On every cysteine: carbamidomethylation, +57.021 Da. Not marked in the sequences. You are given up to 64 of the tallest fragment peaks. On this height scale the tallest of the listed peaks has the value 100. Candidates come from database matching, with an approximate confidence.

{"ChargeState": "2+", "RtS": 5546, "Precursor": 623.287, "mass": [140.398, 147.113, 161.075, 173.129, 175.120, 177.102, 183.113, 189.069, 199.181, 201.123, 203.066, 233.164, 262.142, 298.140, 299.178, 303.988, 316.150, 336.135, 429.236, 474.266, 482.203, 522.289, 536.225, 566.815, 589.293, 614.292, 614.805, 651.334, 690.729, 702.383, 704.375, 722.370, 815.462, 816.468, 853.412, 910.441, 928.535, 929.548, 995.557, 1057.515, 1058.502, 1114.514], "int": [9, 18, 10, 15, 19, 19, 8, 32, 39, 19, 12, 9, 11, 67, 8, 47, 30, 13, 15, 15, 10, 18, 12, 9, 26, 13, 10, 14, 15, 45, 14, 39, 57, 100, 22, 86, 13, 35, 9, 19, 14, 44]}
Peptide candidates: {"MGFGMAEFLDK": "99%"}
PTMs: none
Elemental formula: C56H84N12O16S2
Explained intensity: 34%
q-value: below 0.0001
Organism: Bos taurus
Neutral mass: 1244.559 Da
Ion assignments: y_1 147.113, y_2 262.142, y_4 522.289, y_5 651.334, y_6 722.370, y_7 853.412, y_8 910.441, y_9 1057.515, y_10 1114.514, b_2 189.069, b_3 336.135, y_6-18 704.375, a_2 161.075, precursor-18^2 614.292

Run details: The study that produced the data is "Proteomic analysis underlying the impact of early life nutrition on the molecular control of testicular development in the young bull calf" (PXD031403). Taxonomy: Bos taurus. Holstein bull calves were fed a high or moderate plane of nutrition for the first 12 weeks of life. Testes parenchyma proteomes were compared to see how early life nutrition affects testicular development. Sample conditions: material: testes parenchyma. The digestion used trypsin. Fragmentation by HCD; spectra measured on Q Exactive.